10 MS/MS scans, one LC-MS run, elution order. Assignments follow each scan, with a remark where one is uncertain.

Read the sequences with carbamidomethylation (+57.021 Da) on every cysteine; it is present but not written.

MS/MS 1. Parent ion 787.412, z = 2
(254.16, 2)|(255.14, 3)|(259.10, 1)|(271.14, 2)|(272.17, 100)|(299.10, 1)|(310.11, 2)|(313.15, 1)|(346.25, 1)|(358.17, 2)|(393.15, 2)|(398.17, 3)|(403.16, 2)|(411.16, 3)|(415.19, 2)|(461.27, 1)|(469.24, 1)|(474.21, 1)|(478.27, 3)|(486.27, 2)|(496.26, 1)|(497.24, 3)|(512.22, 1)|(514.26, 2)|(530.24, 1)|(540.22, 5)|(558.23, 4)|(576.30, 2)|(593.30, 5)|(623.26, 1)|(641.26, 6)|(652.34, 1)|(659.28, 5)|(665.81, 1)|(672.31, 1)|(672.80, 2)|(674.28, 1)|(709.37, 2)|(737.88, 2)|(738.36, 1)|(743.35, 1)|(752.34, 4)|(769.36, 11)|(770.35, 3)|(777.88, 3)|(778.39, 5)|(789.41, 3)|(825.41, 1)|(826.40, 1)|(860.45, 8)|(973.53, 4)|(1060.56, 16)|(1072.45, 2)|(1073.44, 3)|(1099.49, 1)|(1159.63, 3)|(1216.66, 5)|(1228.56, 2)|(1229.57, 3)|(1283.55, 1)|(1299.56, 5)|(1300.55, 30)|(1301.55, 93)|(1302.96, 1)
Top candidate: VGNSGVSIANVDDAKK, probability 99%
From protein: Fused isobutyryl-CoA mutase (icmF, A0A7Y4MQV6)
Location: 665-680
Fragment annotation:
y(3): 346.25
y(4): 461.27
y(5): 576.30
y(7): 789.41
y(8): 860.45
y(9): 973.53
y(10): 1060.56
y(11): 1159.63
y(12): 1216.66
y(14)²⁺: 709.37
y(15)²⁺: 737.88
b(3): 271.14
b(4): 358.17
b(5): 415.19
b(6): 514.26
y(9)-H2O²⁺: 478.27
b(5)-NH3: 398.17
b(6)-NH3: 497.24
a(6): 486.27

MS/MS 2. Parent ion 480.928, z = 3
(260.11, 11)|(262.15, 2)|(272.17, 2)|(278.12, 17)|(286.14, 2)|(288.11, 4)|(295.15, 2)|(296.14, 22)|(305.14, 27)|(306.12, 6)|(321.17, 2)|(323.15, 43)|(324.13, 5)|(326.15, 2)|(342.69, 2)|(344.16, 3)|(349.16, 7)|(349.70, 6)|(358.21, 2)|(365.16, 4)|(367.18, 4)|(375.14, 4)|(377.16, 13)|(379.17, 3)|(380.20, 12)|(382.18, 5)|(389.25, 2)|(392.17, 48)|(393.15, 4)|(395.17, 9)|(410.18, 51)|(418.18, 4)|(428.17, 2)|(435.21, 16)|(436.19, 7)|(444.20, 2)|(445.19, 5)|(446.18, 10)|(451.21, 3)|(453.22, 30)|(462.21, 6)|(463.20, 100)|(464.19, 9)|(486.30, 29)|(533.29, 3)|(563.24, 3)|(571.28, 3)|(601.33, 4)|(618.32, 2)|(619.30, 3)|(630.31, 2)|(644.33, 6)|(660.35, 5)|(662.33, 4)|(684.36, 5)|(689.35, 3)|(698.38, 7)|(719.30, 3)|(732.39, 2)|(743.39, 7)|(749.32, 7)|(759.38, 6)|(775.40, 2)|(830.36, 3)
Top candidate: LSEKADVPDPTLR, probability 90%
From protein: Alkaline phosphatase (MXAN_1389, Q1DCH7)
Location: 565-577
Fragment annotation:
y(3): 389.25
y(4): 486.30
y(5): 601.33
y(6): 698.38
y(6)²⁺: 349.70
b(6): 644.33
b(7): 743.39

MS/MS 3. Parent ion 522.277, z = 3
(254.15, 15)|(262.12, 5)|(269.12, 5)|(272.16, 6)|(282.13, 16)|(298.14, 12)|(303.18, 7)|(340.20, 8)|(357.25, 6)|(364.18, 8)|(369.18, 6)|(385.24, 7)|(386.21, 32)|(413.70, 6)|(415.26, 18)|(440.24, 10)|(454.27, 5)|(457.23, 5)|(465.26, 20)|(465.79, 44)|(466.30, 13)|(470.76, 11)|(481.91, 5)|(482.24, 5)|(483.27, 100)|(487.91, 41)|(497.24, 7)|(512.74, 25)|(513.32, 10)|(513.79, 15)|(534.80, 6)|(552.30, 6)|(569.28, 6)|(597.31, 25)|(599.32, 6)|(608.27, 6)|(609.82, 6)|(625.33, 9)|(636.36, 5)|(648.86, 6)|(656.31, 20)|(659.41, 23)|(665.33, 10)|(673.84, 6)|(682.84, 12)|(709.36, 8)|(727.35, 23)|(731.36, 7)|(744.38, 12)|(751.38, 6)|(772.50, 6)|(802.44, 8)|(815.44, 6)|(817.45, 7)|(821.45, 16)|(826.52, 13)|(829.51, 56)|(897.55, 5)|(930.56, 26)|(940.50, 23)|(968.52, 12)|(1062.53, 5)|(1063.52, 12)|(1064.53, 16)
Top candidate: GGGPVEKPVFNPPNR, probability 99%
Fragment annotation:
y(3): 386.21
y(4): 483.27
y(5): 597.31
y(6): 744.38
y(8): 940.50
y(8)²⁺: 470.76
y(9)²⁺: 534.80
y(10)²⁺: 599.32
y(11)²⁺: 648.86
b(4): 269.12
b(6): 497.24
b(7): 625.33
b(9): 821.45
b(10): 968.52
y(3)-NH3: 369.18
y(4)-H2O: 465.26
y(6)-NH3: 727.35
y(6)-NH3²⁺: 364.18
internal-GPV: 254.15

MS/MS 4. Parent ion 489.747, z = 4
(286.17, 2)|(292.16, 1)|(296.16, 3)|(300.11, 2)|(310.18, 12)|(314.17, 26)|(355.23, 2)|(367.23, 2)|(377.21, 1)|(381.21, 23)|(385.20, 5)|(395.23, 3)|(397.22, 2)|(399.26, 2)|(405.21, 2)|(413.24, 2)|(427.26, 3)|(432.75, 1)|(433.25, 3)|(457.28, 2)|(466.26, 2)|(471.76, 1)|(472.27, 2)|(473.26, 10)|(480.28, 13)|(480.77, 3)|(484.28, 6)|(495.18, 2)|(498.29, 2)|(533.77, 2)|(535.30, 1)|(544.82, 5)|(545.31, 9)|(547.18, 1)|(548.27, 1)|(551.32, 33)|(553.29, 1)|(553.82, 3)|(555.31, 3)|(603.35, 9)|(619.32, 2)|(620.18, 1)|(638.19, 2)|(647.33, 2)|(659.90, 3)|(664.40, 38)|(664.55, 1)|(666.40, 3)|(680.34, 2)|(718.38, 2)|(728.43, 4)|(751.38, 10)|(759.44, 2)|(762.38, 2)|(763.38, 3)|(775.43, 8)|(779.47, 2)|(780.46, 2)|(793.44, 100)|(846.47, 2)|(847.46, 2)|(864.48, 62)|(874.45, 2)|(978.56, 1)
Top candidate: STECCLVQIHGPELGKK, probability 90%
Fragment annotation:
y(7): 728.43
y(8)²⁺: 433.25
y(9): 978.56
y(10)²⁺: 553.82
y(11)²⁺: 603.35
y(12)²⁺: 659.90
b(5): 638.19
y(10)-H2O²⁺: 544.82
y(10)-NH3²⁺: 545.31
b(3)-H2O: 300.11
b(5)-H2O: 620.18
Likely interfering peptide: LAELAVAYK, charge 2, m/z 489.29; its peaks: y(2) 310.18, b(3) 314.17, y(3) 381.21, y(4) 480.28, b(5) 498.29, y(5) 551.32, y(6) 664.40, y(7) 793.44, y(8) 864.48

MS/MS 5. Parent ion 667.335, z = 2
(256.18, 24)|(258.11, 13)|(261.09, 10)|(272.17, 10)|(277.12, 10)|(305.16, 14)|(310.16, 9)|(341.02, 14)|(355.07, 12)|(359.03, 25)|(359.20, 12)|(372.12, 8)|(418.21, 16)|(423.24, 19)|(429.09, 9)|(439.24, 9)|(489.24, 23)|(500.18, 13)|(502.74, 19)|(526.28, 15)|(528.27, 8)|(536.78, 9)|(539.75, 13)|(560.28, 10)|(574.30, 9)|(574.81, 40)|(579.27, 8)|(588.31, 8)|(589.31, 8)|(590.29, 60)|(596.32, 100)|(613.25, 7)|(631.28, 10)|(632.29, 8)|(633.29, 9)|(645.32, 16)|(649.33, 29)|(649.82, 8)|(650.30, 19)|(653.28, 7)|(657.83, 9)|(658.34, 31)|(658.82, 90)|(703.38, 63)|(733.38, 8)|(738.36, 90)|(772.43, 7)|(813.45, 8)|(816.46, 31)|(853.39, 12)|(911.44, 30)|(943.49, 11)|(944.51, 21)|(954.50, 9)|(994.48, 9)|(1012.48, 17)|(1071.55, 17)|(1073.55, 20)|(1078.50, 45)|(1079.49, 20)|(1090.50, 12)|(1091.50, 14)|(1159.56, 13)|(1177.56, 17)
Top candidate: RVPQDWETFR, probability 99%
Fragment annotation:
y(3): 423.24
y(5): 738.36
y(6): 853.39
y(8): 1078.50
y(8)²⁺: 539.75
y(9): 1177.56
b(2): 256.18
b(5): 596.32
b(7): 911.44
b(8): 1012.48
b(9): 1159.56
y(2)-NH3: 305.16
b(8)-H2O: 994.48
prec-H2O²⁺: 658.34
prec-NH3²⁺: 658.82
Likely interfering peptide: EMEQLLTAGEGR, charge 2, m/z 667.32; its peaks: b(2) 261.09, y(4) 418.21, y(6) 590.29, b(5) 631.28, y(7) 703.38, y(8) 816.46, y(10) 1073.55

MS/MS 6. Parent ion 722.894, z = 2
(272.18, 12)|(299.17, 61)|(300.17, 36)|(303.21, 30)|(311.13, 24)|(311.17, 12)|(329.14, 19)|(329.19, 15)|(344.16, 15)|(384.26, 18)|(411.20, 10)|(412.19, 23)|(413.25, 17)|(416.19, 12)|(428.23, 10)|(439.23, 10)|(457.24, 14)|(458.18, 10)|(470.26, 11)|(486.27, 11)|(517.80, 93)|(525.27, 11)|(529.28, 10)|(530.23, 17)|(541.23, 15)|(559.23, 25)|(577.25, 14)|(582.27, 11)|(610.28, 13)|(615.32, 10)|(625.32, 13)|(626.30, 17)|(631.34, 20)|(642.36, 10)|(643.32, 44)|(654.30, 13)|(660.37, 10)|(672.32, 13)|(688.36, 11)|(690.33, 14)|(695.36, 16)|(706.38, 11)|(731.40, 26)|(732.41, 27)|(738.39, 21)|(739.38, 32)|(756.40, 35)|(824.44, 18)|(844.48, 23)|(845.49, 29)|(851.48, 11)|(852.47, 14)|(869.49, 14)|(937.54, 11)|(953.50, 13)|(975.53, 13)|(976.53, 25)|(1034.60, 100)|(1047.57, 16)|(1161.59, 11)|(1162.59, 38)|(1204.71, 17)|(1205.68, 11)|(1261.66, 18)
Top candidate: ALVDAMIAEIDKR, probability 90%
Fragment annotation:
y(2): 303.21
y(5): 660.37
y(6): 731.40
y(7): 844.48
y(8): 975.53
y(10): 1161.59
b(5): 470.26
y(5)-H2O: 642.36

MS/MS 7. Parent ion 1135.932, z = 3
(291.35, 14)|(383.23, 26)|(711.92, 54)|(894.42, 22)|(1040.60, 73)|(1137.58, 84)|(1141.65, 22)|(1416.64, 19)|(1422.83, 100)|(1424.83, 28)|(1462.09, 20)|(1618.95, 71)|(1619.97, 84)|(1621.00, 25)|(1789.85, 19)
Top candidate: LGSETDTLDAEGQVTAQAPVPALTPALIESALAR, probability 60% / none of these, probability 40%
Fragment annotation:
y(10): 1040.60
y(11): 1141.65
y(14): 1422.83
y(14)²⁺: 711.92
y(16): 1618.95
b(14): 1416.64
internal-PALT: 383.23

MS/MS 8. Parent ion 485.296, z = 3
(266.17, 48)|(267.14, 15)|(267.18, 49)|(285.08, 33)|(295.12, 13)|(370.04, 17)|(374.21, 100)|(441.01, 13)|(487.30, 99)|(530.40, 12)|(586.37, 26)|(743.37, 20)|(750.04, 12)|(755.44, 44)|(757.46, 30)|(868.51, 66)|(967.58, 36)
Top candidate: LGLKDVELVLGAAR, probability 90%
Fragment annotation:
y(4): 374.21
y(5): 487.30
y(6): 586.37
b(7): 755.44
b(8): 868.51
b(9): 967.58

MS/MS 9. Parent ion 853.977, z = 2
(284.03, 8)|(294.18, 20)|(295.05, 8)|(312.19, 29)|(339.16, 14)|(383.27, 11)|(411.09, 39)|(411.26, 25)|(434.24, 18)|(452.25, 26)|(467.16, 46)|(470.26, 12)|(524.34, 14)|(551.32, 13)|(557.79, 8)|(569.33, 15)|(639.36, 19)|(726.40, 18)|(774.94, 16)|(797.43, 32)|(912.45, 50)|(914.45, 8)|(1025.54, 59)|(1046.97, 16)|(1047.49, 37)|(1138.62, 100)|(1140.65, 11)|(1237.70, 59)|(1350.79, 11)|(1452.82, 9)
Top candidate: SAPTLVLIDASGFIFR, probability 99%
From protein: DNA polymerase I (polA, A0AAE6FZW6)
Location: 9-24
Fragment annotation:
y(5): 639.36
y(6): 726.40
y(7): 797.43
y(8): 912.45
y(9): 1025.54
y(10): 1138.62
y(11): 1237.70
y(12): 1350.79
y(14)²⁺: 774.94
b(5): 470.26
b(6): 569.33
b(4)-H2O: 339.16
b(5)-H2O: 452.25
b(6)-H2O: 551.32
internal-PTL-H2O: 294.18
internal-PTL: 312.19
internal-PTLV: 411.26
internal-PTLVL: 524.34

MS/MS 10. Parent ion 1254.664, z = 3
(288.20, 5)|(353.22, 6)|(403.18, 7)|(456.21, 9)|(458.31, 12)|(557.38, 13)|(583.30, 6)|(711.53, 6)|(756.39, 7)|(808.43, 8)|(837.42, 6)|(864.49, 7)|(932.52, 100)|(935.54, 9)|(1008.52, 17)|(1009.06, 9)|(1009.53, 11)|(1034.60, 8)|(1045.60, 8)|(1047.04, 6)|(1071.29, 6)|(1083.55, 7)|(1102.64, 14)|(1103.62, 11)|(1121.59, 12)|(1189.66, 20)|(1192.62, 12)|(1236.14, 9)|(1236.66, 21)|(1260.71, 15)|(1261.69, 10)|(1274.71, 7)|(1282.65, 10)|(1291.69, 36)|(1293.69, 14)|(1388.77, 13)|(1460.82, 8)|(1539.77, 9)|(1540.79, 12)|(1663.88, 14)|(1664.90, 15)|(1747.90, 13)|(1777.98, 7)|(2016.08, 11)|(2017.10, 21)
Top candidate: EQPAPSADLVIAVPDSGVPAAIGFAQASGIPYDVGLIR, probability 90%
From protein: Amidophosphoribosyltransferase (purF, A0A7Y4MUX9)
Location: 287-324
Fragment annotation:
y(2): 288.20
y(4): 458.31
y(5): 557.38
y(8): 932.52
y(9): 1045.60
y(10): 1102.64
y(11): 1189.66
y(12): 1260.71
y(16): 1663.88
y(20): 2016.08
y(25)²⁺: 1236.14
b(10): 1008.52
b(11): 1121.59
b(12): 1192.62
b(13): 1291.69
b(14): 1388.77
internal-PAAI: 353.22
internal-PDSGV: 456.21

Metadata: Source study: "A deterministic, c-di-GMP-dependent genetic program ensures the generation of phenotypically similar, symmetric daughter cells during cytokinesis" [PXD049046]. In terms of species, the sample is from Myxococcus xanthus. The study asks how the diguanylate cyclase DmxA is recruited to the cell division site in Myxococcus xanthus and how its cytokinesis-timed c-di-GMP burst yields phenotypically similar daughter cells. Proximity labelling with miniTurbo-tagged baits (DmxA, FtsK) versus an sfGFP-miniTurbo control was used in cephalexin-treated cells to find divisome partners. Cells with biotin 100 µM and cephalexin 35 µg/ml for 4 h; RIPA lysis, streptavidin bead enrichment, on-bead trypsin digest, C18 desalting; nanoLC C18 40 min gradient, Orbitrap Exploris 480, data-dependent acquisition. The sample: material: cells; treatment: biotin 100 µM and cephalexin 35 µg/ml; time: 4 h; medium: 1% CTT liquid medium; extract: streptavidin enrichment of biotinylated proteins, on-bead tryptic digest. The digesting enzyme was trypsin. Which instrument and fragmentation? Orbitrap Exploris 480 and HCD.